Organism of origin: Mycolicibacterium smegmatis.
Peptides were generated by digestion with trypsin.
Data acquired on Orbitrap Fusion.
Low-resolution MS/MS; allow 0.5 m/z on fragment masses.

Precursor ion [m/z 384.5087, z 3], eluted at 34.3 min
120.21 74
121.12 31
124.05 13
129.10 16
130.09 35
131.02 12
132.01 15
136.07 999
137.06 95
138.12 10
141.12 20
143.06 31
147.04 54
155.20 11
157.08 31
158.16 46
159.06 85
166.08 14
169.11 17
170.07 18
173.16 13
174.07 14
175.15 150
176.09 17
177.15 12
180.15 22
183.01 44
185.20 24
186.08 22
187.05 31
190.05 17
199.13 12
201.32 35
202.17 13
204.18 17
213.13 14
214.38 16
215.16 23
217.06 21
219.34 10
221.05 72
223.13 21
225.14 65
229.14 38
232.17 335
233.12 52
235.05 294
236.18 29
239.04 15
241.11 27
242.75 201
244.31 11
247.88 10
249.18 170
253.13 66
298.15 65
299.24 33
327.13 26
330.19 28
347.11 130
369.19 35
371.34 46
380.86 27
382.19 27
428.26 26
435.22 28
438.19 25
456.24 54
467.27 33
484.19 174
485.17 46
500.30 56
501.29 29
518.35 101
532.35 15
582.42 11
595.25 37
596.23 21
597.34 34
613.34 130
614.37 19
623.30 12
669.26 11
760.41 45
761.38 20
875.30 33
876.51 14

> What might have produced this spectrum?
YLDFEHDGR (99%)

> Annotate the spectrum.
120.21 is imm. F, 136.07 is imm. Y, 158.16 is y1-17, 175.15 is y1, 215.16 is y2-17, 232.17 is y2, 242.75 is y4^2+, 249.18 is a2, 347.11 is y3, 380.86 is y6^2+, 438.19 is y7^2+, 484.19 is y4, 485.17 is y4 isotope, 613.34 is y5, 614.37 is y5 isotope, 760.41 is y6, 761.38 is y6 isotope, 875.30 is y7

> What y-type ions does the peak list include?
y1, y2, y3, y4, y5, y6 and y7.

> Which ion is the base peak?
That peak, m/z 136.07, is imm. Y: the immonium ion of tyrosine.

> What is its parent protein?
Acyl-CoA ligase FadD31 (MSMEI_4200, I7G4U9), residues 54 to 62 (not unique: other genes encoding it, 1).